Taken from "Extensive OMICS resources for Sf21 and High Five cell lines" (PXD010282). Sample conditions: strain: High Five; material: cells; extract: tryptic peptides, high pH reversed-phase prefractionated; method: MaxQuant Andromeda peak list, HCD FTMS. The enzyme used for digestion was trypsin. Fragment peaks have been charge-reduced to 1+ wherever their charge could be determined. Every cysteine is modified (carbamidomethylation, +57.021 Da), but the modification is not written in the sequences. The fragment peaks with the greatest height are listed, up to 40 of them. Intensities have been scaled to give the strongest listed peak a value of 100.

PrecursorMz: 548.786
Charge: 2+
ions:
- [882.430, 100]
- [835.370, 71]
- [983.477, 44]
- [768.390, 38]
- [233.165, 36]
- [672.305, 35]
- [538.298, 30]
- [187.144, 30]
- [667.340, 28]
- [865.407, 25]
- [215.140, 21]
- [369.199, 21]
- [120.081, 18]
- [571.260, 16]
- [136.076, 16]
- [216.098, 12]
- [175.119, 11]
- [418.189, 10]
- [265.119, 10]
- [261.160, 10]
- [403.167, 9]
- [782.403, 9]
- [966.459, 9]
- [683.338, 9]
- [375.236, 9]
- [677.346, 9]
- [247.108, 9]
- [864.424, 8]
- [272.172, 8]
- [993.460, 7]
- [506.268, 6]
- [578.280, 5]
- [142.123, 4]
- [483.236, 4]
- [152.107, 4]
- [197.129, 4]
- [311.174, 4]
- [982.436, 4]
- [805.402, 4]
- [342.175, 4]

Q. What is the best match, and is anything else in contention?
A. LTNTEYTVR (very high, 99%)

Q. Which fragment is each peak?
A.
136.076: immonium Y
175.119: y1
187.144: a2
197.129: b2-18
215.140: b2
216.098: TN internal
247.108: YT-18 internal
265.119: YT internal
311.174: b3-18
375.236: y3
483.236: y8-18(2+)
538.298: y4
667.340: y5
768.390: y6
864.424: y7-18
865.407: y7-17
882.430: y7
966.459: y8-17
983.477: y8

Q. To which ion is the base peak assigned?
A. m/z 882.430 is due to y7, that is, the last 7 residues (NTEYTVR), charge 1+.

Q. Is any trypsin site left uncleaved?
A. No missed sites.